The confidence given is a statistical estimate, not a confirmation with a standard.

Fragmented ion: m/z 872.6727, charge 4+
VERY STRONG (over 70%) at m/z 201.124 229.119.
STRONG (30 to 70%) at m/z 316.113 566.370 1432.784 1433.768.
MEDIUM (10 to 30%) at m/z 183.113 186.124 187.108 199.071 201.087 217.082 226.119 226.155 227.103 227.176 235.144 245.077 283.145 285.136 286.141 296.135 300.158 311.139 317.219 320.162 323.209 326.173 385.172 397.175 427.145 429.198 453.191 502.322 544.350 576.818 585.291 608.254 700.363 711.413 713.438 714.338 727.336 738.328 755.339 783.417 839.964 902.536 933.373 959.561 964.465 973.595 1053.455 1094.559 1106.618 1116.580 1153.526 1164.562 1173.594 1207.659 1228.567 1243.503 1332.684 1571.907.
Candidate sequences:
* VEAEDLGVYYC(+57.02)WQGTHFPQTFGGGTKLEIK(+57.02)	0.35
* VEAEDLGVYYC(+57.02)WQGTHFPQTFGGGTK(+57.02)LEIK	0.05
Annotation for the leading candidate: 317.219: y(2); 902.536: y(8); 959.561: y(9); 1106.618: y(10); 1207.659: y(11); 1432.784: y(13); 229.119: b(2); 300.158: b(3); 429.198: b(4); 714.338: b(7); 186.124: y(1)-H2O; 187.108: y(1)-NH3; 201.124: a(2); 286.141: internal DLG; 296.135: internal GTH; 316.113: internal AED; 320.162: internal GVY

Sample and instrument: Digestion was done with trypsin. The instrument was Q Exactive, and the fragmentation method was HCD.